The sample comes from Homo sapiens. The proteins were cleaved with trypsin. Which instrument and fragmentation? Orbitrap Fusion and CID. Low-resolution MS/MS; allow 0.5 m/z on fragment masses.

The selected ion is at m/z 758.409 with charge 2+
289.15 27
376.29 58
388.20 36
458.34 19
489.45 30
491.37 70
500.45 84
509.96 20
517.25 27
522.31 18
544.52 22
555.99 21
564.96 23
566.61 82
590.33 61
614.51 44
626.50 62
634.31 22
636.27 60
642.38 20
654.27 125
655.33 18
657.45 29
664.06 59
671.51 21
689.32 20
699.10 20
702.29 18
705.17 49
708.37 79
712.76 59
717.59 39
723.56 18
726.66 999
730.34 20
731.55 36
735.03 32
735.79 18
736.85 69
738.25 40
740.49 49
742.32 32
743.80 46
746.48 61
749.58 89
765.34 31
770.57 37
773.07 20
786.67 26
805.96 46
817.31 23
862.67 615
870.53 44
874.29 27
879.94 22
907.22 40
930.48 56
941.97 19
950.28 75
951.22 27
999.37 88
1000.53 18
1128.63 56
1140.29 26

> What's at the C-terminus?
K, that is, lysine.

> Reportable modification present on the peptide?
Yes. Mods: acetylation on the N-terminus, oxidation on M1 and a TMT 6/10/11-plex tag on K10.

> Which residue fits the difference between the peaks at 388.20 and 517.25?
The residue matching the gap of 129.05 is glutamate (E), residue mass 129.04.

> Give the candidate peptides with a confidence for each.
(ac)-M(ox)VVEHPEFLK(tmt) [firm, 99%]

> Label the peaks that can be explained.
862.67: y5
654.27: b5
749.58: p-H2O++
999.37: y6 or a8
500.45: y6++
376.29: y1
1128.63: y7
388.20: b3
765.34: y4
489.45: y2
517.25: b4
289.15: b2
655.33: b5 isotope

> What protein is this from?
Gelsolin (GSN, P06396), residues 52 to 61 (shared; other genes: 1).

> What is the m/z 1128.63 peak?
The peak at m/z 1128.63 is the ion y7, which here means the last 7 residues (EHPEFLK), charge 1+.

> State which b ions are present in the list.
b2, b3, b4 and b5.